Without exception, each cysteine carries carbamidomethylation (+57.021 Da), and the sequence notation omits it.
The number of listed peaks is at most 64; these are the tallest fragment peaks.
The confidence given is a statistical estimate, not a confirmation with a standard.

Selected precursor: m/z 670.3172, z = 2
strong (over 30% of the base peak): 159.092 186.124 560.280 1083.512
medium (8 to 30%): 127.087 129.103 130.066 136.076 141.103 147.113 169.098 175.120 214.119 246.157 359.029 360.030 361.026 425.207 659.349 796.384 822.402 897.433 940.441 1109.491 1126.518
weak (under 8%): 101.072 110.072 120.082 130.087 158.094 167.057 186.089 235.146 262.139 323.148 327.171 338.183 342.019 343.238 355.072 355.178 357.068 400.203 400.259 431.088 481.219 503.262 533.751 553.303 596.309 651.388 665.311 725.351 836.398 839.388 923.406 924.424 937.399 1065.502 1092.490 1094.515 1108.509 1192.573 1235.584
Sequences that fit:
#1 NVWTNEK(+43.01)YDK, fairly confident
Modified residues: carbamylation on K7
Share of listed intensity explained: 45%
Cleavages seen: 8 of 9
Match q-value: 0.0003
Measured neutral mass: 1338.620 Da
Peak identities: 147.11 -> y1 | 262.14 -> y2 | 425.21 -> y3 | 596.31 -> y4 | 725.35 -> y5 | 839.39 -> y6 | 940.44 -> y7 | 1126.52 -> y8 | 214.12 -> b2 | 400.20 -> b3 | 129.10 -> y1-H2O | 130.09 -> y1-NH3 | 923.41 -> y7-NH3 | 1108.51 -> y8-H2O | 1109.49 -> y8-NH3 | 897.43 -> b7-H2O | 186.12 -> a2 | 136.08 -> imm Y | 159.09 -> imm W

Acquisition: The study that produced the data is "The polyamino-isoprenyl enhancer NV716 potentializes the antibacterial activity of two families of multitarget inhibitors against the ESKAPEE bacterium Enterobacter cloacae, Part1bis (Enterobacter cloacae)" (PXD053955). The sample was obtained from Enterobacter cloacae. Conditions of this sample: strain: ATCC 23355; material: cell lysate; extract: streptavidin enrichment of click-labelled proteins. Proteins were cut into peptides with trypsin. The measurements were made on Q Exactive Plus. Where isotope peaks gave a fragment's charge, it was converted to its singly charged m/z.